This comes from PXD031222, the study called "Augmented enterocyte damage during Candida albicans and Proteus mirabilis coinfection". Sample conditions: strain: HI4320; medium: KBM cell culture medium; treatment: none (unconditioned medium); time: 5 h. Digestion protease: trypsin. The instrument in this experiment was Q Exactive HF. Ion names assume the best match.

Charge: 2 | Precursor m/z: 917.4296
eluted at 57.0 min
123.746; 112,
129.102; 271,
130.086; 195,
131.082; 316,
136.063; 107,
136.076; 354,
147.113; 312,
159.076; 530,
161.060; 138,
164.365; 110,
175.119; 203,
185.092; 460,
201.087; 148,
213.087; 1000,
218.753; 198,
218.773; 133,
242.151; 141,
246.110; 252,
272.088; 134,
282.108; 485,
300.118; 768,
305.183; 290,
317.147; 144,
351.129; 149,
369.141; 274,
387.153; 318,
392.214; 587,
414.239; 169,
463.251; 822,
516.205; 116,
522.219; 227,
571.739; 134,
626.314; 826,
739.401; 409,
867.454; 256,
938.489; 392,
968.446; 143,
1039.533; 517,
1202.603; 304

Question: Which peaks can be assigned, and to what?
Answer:
* 147.113 = y1 +K
* 305.183 = y3 +GT
* 392.214 = y4 +S
* 463.251 = y5 +A
* 626.314 = y6 +Y
* 739.401 = y7 +L
* 867.454 = y8 +Q
* 938.489 = y9 +A
* 1039.533 = y10 +T
* 1202.603 = y11 +Y
* 159.076 = b2 +SA
* 246.110 = b3 +S
* 129.102 = y1-H2O
* 130.086 = y1-NH3
* 131.082 = a2
* 185.092 = internal SP
* 213.087 = internal PD
* 242.151 = internal QL
* 282.108 = internal SPD-H2O
* 300.118 = internal SPD
* 317.147 = internal ASGT
* 387.153 = internal SPDS
* 136.076 = imm. Y

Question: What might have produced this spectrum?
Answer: {"SASPDSSYTAQLYASGTK": "almost certain"}

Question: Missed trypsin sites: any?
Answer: No, none.

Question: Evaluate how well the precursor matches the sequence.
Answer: Error +1.0 ppm vs. calculated m/z 917.4287.